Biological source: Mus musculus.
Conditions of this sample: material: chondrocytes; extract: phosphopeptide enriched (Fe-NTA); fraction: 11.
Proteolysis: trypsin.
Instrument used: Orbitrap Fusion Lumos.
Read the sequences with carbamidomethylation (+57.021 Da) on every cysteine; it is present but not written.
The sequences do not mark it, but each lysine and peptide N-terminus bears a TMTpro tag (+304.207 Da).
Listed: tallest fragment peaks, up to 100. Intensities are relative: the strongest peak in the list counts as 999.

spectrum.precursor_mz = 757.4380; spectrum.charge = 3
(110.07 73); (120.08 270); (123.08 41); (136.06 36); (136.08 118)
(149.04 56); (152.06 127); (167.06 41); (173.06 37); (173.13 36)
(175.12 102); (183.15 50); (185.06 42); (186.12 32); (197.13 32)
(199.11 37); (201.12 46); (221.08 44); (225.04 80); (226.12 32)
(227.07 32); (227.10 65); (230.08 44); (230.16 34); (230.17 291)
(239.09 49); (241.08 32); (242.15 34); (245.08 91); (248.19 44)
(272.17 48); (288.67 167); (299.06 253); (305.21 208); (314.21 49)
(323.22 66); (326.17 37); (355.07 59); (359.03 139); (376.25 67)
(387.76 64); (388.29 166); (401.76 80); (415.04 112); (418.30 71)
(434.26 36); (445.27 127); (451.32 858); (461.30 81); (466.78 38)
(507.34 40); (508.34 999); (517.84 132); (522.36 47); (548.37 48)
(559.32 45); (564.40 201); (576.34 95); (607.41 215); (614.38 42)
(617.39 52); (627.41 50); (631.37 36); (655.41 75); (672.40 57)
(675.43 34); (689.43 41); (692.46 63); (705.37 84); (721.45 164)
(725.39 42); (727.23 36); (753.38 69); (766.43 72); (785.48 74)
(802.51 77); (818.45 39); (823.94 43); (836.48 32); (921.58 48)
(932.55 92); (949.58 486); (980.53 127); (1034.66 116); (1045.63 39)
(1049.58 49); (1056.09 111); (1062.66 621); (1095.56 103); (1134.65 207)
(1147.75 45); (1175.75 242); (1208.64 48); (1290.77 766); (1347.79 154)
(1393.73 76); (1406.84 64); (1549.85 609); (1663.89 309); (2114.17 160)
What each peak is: 451.32 is y1, 508.34 is y2, 607.41 is y3, 721.45 is y4, 836.48 is y5, 980.53 is y7, 1095.56 is y8, 1208.64 is y9, 576.34 is b2, 288.67 is b2++, 689.43 is b3, 802.51 is b4, 401.76 is b4++, 949.58 is b5, 1062.66 is b6, 1175.75 is b7, 1290.77 is b8, 1347.79 is b9, 1549.85 is b11, 1663.89 is b12, 559.32 is b2-NH3, 672.40 is b3-NH3, 785.48 is b4-NH3, 932.55 is b5-NH3, 466.78 is b5-NH3++, 1045.63 is b6-NH3, 766.43 is b11-H2O++, 823.94 is b12-NH3++, 921.58 is a5, 1034.66 is a6, 1147.75 is a7, 173.06 is internal DG, 230.08 is internal DN, 120.08 is imm F, 305.21 is cleaved tag
Likeliest peptide: RDIIFLLDGSDNVGK
Match confidence: 99%
Not ruled out: n/a
Elemental formula: C89[13C]14H170N22[15N]4O30; Monoisotopic mass: 2269.2927 Da; Precursor error: -0.2 ppm; Explained intensity: 61%; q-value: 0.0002; Neutral mass: 2269.292 Da